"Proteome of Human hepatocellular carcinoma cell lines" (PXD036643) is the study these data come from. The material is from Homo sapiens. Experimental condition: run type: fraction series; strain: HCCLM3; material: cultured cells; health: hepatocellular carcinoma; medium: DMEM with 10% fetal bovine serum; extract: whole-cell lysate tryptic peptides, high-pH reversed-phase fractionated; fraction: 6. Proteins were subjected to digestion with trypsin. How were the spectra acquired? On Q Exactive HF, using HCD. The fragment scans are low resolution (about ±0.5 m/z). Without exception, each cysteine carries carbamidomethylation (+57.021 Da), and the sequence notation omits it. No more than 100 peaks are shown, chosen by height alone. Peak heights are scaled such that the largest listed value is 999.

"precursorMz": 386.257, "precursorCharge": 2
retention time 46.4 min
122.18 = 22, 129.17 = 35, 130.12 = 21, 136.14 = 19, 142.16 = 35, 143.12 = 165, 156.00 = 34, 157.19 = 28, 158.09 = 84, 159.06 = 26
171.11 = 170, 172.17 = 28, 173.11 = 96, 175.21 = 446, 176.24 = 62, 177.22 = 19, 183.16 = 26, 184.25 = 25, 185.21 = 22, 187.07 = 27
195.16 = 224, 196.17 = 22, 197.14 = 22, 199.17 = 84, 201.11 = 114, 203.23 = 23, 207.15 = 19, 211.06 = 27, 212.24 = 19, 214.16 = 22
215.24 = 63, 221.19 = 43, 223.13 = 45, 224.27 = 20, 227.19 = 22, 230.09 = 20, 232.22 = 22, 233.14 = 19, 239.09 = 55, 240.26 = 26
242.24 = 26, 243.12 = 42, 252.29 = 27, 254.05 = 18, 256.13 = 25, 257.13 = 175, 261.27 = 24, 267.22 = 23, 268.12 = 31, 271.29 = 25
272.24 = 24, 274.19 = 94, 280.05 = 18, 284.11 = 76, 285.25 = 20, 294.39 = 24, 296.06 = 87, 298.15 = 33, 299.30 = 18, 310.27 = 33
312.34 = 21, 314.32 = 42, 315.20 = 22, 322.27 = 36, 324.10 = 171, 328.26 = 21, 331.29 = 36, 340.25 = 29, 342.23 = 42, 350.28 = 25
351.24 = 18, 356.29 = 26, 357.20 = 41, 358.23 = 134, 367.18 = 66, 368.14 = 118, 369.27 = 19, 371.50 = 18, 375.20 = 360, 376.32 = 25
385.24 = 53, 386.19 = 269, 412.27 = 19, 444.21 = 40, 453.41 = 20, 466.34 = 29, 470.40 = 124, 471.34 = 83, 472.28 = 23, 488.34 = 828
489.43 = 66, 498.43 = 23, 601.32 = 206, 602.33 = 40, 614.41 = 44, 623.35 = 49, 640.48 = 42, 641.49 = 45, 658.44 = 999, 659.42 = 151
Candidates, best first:
  LGILTVR, probability 98%
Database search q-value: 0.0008; Protein match: TELO2-interacting protein 2 (TTI2, Q6NXR4); Measured neutral mass: 770.499 Da; Order not shown by the fragments: none
Peak annotations: 143.12 -> a2 | 158.09 -> y1-17 | 171.11 -> b2 | 175.21 -> y1 | 257.13 -> y2-17 | 274.19 -> y2 | 284.11 -> b3 | 357.20 -> y3-18 | 358.23 -> y3-17 | 375.20 -> y3 | 376.32 -> y3 isotope | 470.40 -> y4-18 or a5 | 488.34 -> y4 | 489.43 -> y4 isotope | 601.32 -> y5 | 602.33 -> y5 isotope | 658.44 -> y6 | 659.42 -> y6 isotope